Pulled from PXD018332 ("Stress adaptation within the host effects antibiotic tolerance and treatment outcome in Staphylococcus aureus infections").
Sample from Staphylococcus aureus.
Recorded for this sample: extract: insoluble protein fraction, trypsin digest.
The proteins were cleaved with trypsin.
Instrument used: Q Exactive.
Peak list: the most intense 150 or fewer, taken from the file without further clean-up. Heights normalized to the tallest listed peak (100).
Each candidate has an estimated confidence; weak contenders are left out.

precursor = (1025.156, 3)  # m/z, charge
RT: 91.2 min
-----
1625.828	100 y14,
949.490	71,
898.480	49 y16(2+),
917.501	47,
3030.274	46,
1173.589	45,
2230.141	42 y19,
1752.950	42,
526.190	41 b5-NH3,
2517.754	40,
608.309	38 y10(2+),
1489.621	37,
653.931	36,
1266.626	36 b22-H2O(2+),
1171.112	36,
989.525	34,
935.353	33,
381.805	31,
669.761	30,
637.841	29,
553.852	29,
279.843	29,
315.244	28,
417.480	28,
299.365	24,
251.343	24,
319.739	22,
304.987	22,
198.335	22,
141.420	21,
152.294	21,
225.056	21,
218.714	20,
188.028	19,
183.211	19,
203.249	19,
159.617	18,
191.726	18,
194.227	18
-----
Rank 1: DAQNNWDFWTGLPEALHQVTILM(ox)SDR
Confidence: 60%
Measured neutral mass: 3072.446 Da